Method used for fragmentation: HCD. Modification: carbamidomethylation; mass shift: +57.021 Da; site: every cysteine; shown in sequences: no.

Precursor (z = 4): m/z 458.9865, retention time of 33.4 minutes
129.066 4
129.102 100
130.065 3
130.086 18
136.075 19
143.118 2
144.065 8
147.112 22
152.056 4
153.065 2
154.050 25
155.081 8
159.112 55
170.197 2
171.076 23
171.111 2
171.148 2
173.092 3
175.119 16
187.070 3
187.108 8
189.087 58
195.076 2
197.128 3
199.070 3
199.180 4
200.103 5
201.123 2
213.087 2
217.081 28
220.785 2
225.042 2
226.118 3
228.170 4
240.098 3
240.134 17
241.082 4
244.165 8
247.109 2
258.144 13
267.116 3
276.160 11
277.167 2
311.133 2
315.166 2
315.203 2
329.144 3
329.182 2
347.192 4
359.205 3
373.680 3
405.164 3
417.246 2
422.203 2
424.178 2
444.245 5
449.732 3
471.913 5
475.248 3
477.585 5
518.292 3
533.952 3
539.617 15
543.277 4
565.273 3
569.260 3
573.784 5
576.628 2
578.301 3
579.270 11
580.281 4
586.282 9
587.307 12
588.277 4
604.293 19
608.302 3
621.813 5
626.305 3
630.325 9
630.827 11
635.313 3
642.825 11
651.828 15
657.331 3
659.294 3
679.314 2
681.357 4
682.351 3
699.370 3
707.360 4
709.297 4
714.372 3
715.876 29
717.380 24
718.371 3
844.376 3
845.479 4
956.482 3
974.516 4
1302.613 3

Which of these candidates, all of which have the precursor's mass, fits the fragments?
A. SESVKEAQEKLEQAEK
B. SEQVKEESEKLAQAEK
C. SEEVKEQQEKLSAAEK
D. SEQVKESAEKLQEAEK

Which one? A, SESVKEAQEKLEQAEK.

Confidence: almost certain
Peak assignments: 129.102 -> y_1-18; 130.086 -> y_1-17; 147.112 -> y_1; 189.087 -> a_2; 199.070 -> b_2-18; 217.081 -> b_2; 258.144 -> y_2-18; 276.160 -> y_2; 311.133 -> EAQ-18 internal; 315.203 -> SVK internal; 329.144 -> EAQ internal; 329.182 -> y_3-18; 347.192 -> y_3; 444.245 -> ESVK internal; 475.248 -> y_4; 477.585 -> y_12^3+; 539.617 -> y_14^3+; 543.277 -> y_9-17^2+; 578.301 -> y_10-18^2+; 586.282 -> y_5-18; 587.307 -> y_10^2+; 604.293 -> y_5; 642.825 -> y_11-18^2+; 651.828 -> y_11^2+; 699.370 -> y_6-18; 707.360 -> y_12-17^2+; 715.876 -> y_12^2+; 717.380 -> y_6; 845.479 -> y_7; 974.516 -> y_8